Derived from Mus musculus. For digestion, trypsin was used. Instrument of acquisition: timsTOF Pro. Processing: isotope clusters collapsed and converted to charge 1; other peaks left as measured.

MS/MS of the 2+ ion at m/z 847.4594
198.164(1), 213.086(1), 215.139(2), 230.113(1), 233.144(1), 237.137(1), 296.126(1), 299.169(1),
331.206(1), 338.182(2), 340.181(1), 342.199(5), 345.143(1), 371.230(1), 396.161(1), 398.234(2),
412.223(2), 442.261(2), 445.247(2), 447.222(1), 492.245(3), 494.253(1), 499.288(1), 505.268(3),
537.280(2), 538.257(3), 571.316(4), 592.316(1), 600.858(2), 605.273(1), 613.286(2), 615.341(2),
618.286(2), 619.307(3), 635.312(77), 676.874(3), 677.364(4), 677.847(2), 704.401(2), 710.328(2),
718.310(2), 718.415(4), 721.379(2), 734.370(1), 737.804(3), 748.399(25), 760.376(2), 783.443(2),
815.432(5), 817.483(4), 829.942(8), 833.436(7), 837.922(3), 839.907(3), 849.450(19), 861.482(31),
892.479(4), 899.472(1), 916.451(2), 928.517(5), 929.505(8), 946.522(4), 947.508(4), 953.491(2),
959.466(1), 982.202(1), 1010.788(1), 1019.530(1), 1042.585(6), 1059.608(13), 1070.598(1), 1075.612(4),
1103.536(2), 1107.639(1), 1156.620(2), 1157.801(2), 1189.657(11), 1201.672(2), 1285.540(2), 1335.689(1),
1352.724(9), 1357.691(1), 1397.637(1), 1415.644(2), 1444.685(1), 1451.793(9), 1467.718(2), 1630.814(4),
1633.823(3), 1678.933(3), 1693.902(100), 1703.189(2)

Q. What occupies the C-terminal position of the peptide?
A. R, that is, arginine.

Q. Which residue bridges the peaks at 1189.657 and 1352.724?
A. Difference 163.067, in line with tyrosine (Y) (residue mass 163.063).

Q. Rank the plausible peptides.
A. {"EIVYNK[hydroxyisobutyryl]LLPYAER": 0.90}

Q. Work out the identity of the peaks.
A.
215.139 → a2
342.199 → b3
445.247 → int. LPYA
492.245 → int. YNK[hydroxyisobutyryl]
505.268 → b4
538.257 → y4
618.286 → y5-NH3
619.307 → b5
635.312 → y5
676.874 → y10++
748.399 → y6
815.432 → b6-H2O
833.436 → b6
861.482 → y7
928.517 → b7-H2O
929.505 → b7-NH3
946.522 → b7
1042.585 → b8-NH3
1059.608 → b8
1075.612 → y8
1189.657 → y9
1335.689 → y10-NH3
1352.724 → y10
1451.793 → y11

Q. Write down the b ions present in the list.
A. b3, b4, b5, b6, b7 and b8.